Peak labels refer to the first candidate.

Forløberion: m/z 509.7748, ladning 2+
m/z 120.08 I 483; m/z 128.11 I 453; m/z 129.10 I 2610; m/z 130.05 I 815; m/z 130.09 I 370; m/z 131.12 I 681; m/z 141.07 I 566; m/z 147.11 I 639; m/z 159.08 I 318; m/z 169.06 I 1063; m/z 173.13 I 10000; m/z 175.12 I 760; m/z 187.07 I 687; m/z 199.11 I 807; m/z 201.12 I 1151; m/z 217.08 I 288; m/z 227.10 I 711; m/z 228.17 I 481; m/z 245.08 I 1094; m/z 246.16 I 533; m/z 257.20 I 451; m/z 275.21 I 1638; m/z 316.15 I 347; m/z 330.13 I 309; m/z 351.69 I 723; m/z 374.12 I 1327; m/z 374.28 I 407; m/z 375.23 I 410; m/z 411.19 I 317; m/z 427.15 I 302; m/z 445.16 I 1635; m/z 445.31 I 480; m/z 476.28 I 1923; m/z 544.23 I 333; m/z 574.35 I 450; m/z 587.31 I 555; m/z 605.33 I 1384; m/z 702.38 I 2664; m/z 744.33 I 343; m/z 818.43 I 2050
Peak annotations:
147.11 y(1)
275.21 y(2)
374.28 y(3)
445.31 y(4)
574.35 y(5)
818.43 y(7)
201.12 b(2)
316.15 b(3)
744.33 b(7)
129.10 y(1)-H2O
130.09 y(1)-NH3
257.20 y(2)-H2O
173.13 a(2)
217.08 DE-CO internal
228.17 VK internal
245.08 DE internal
330.13 EEA internal
374.12 DEE internal
445.16 DEEA internal
Peptide: SLDEEAVKK (99%)
Explained intensity: 61%
Bond coverage: 7 of 8
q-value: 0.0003
Residues the ladder does not order: S1-L2

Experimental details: Protease: trypsin. Acquired on Q Exactive.